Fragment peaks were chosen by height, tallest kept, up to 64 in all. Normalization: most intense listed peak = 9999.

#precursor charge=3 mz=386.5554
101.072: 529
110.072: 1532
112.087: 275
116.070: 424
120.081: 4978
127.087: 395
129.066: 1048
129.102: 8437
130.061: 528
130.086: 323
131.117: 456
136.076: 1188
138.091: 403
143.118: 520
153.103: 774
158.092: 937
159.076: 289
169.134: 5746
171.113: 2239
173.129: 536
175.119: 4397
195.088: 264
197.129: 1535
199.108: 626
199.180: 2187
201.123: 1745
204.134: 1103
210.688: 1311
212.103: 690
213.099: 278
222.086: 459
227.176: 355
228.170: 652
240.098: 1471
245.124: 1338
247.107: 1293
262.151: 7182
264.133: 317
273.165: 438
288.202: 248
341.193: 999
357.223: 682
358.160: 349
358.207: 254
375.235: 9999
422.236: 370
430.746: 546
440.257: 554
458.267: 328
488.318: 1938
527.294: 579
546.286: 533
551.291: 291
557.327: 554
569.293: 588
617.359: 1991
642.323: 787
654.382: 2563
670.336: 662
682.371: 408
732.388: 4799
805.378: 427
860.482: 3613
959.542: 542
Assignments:
ion	m/z
y3	375.235
y2	262.151
int PV-CO	169.134
y6	732.388
y1	175.119
y7	860.482
a2	171.113
int II-CO	199.180
y5	617.359
y4	488.318
int IS	201.123
int PV	197.129
y2-NH3	245.124
y1-NH3	158.092
y3-H2O	357.223
b6	670.336
int VK	228.170
b2	199.108
int PVKDE	569.293
y7²⁺	430.746
y8	959.542
int IS-CO	173.129
int PVKDEI	682.371
y7-NH3²⁺	422.236
int II	227.176
int DEI	358.160
Imm-R-NH3	112.087
y3-NH3	358.207
Putative peptide: TPVKDEIISR (prob. 50%); else TPVKDEILSR (prob. 50%)

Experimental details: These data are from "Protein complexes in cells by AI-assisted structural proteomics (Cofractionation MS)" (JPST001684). Sample source (organism): Bacillus subtilis subsp. subtilis str. 168. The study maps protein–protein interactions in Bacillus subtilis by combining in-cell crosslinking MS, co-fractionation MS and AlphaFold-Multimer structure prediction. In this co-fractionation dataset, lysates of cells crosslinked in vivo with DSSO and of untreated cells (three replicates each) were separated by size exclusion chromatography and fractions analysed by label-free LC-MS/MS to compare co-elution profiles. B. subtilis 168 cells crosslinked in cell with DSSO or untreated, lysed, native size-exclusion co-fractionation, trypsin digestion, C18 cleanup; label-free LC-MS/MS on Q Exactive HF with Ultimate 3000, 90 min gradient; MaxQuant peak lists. The proteins underwent trypsin digestion.